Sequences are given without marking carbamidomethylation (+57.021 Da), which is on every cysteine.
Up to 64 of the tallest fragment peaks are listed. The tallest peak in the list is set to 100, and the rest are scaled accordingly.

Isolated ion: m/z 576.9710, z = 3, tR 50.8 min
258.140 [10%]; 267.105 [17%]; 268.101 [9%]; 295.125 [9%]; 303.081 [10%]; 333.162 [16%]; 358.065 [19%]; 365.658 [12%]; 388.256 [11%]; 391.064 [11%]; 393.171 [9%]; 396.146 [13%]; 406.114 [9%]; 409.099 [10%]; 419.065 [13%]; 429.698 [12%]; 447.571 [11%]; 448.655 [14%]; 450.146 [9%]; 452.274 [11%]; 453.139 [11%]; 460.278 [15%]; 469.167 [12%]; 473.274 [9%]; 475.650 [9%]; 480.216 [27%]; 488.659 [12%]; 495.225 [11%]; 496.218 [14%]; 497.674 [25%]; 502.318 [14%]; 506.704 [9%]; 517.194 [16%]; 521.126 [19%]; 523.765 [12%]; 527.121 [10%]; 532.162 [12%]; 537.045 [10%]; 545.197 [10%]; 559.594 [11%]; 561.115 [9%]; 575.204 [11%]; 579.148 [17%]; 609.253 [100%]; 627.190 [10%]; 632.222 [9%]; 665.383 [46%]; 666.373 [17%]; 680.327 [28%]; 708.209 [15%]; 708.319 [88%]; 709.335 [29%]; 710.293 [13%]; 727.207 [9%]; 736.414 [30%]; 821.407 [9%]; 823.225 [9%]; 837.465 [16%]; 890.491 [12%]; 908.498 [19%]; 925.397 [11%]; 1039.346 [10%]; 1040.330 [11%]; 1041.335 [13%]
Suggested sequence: NVHEEVIATAYEIIK [99%]
PTMs: none | Calculated mass: 1727.9094 Da | Share of listed intensity explained: 41% | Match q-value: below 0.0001
Assigned peaks: b5+ at 609.253 | b6+ at 708.319 | y5+ at 665.383 | y6+ at 736.414 | a6+ at 680.327 | b4+ at 480.216 | y8+ at 908.498 | b3-H2O+ at 333.162 | y7+ at 837.465 | y4+ at 502.318 | int HEE at 396.146 | y8-H2O+ at 890.491 | b10-H2O++ at 523.765 | b7+ at 821.407

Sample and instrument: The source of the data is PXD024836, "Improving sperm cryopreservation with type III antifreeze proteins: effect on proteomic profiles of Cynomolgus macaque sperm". Recorded for this sample: organism: Macaca fascicularis; material: sperm. Digestion: trypsin. MS instrument: timsTOF Pro.